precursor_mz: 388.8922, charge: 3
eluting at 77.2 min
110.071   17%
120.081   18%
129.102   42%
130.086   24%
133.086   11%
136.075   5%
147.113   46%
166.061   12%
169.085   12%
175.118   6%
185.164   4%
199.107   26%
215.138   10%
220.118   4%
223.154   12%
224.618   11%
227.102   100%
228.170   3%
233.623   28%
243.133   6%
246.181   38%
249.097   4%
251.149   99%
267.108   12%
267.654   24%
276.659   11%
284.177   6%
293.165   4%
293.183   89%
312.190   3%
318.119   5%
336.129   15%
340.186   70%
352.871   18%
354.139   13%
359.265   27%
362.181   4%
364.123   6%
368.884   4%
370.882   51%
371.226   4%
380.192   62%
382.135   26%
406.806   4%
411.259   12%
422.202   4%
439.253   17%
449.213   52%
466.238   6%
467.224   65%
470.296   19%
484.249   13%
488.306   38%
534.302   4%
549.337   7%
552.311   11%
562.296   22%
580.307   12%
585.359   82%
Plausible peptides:
1) LHESIPEIVK	high, 99%
Molecular formula: C53H89N13O16; Calculated mass: 1163.6550 Da; Error: -0.2 ppm; Intensity explained: 77%; Bonds covered: 8 of 9; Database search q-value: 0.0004; Residues whose order the peaks leave open: L1-H2
Peak assignments:
147.113 → y1
246.181 → y2
359.265 → y3
488.306 → y4
585.359 → y5
293.183 → y5^2
251.149 → b2
380.192 → b3
467.224 → b4
580.307 → b5
129.102 → y1-18
130.086 → y1-17
228.170 → y2-18
470.296 → y4-18
284.177 → y5-18^2
362.181 → b3-18
449.213 → b4-18
562.296 → b5-18
223.154 → a2
552.311 → a5
199.107 → PE-28 internal
215.138 → EI-28 internal
227.102 → PE internal
243.133 → EI internal
249.097 → HE-18 internal
267.108 → HE internal
336.129 → HES-18 internal
340.186 → IPE internal
354.139 → HES internal
439.253 → PEIV internal
110.071 → immonium H

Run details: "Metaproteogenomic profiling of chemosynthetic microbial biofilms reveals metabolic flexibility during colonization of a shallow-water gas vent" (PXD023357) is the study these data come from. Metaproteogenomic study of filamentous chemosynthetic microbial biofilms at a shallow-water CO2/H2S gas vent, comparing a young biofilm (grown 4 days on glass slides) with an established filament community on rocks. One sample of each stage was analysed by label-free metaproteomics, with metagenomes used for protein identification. Experimental condition: organism: microbial mat metagenome (Epsilon- and Gammaproteobacteria); material: filamentous microbial biofilm; setting: shallow-water marine gas vent, about 3 m depth; extract: total protein, Laemmli buffer and urea, in-gel trypsin digest; method: label-free nanoLC-MS/MS, C18, Q Exactive HF, data-dependent acquisition. Peptides were produced with trypsin as the protease.